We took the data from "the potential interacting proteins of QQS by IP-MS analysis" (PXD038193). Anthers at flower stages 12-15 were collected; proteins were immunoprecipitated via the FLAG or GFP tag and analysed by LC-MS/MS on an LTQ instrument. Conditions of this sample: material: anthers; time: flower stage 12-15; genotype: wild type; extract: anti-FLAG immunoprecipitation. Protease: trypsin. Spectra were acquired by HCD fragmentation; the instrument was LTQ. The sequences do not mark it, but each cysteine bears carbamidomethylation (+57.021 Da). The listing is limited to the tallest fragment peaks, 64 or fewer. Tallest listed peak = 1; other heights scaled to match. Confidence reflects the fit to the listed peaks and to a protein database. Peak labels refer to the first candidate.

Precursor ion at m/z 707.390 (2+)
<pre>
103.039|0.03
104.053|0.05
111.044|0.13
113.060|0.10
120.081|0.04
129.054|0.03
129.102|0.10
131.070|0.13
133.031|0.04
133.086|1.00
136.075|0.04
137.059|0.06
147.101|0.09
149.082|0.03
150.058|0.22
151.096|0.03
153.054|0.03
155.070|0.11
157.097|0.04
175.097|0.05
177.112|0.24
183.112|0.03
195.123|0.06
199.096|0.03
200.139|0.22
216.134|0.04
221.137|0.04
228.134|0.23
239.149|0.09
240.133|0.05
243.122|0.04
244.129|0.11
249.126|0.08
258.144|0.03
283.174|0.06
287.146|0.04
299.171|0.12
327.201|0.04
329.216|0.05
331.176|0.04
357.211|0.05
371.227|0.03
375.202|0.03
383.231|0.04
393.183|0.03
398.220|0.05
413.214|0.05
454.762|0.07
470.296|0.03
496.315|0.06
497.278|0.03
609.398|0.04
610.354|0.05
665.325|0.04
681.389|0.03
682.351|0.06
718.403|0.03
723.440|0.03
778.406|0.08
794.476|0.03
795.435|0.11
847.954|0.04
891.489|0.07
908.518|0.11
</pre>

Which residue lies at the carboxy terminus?
Methionine, i.e. M.

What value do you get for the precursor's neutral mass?
Multiplying (m/z − 1.00728) by 2 gives a neutral mass of 1412.765 Da.

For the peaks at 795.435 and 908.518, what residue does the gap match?
They sit 113.083 apart, and that matches leucine or isoleucine (L/I) (residue mass 113.084).

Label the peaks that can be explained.
| m/z | ion |
|---|---|
| 150.058 | y1+ +M |
| 249.126 | y2+ +V |
| 393.183 | y4+ +SG |
| 228.134 | b2+ +NL |
| 299.171 | b3+ +A |
| 413.214 | b4+ +N |
| 682.351 | b7+ +PTA |
| 795.435 | b8+ +L |
| 908.518 | b9+ +L |
| 665.325 | b7-NH3+ |
| 778.406 | b8-NH3+ |
| 891.489 | b9-NH3+ |
| 200.139 | a2+ |
| 240.133 | LSG-H2O internal |
| 244.129 | SGV internal |
| 258.144 | LSG internal |
| 357.211 | LSGV internal |
| 371.227 | LLSG internal |
| 383.231 | PTAL internal |
| 496.315 | PTALL internal |
| 609.398 | PTALLL internal |
| 104.053 | M immonium |

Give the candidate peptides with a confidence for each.
NLANPTALLLSGVM
Certainty: 99%

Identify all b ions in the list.
b2, b3, b4, b7, b8 and b9.

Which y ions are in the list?
y1, y2 and y4.

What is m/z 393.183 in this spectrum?
The m/z 393.183 peak is y4+, meaning the last 4 residues (SGVM), charge 1+.